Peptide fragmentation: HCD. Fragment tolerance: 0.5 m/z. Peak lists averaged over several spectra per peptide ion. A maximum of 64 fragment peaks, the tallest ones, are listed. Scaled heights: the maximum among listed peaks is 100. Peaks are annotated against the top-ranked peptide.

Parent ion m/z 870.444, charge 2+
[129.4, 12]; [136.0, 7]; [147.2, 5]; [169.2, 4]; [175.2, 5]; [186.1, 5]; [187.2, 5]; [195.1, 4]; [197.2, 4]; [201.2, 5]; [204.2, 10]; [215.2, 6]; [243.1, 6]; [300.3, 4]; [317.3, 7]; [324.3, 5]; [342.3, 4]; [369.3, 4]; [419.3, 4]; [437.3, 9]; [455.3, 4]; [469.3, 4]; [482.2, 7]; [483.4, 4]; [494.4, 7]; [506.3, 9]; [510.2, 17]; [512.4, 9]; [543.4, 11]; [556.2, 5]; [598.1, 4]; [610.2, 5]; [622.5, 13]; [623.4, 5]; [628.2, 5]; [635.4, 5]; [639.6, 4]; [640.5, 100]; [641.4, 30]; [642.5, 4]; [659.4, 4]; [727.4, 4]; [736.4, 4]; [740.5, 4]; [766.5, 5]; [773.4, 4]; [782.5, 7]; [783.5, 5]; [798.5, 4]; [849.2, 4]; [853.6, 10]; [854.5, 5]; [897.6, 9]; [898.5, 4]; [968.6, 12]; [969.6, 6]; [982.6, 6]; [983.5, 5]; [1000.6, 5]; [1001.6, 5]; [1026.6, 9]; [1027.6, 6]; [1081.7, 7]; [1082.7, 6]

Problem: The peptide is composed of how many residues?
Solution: 18 residues in total.

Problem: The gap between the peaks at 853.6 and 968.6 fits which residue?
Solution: Between the peaks lies a gap of 115.0, matching aspartate (D), for which the residue mass is 115.0.

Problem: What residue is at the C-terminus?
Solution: That is lysine (K).

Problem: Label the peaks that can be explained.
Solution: 147.2 y1, 204.2 y2, 317.3 y3, 543.4 y5, 640.5 y6, 853.6 y9, 968.6 y10, 1081.7 y11, 659.4 b7, 1001.6 b11, 186.1 y2-H2O, 622.5 y6-H2O, 169.2 b2-H2O, 369.3 b4-H2O, 854.5 y9+i, 969.6 y10+i

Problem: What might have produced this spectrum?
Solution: ADLSGNTLDGGVPPEIGK [0.99]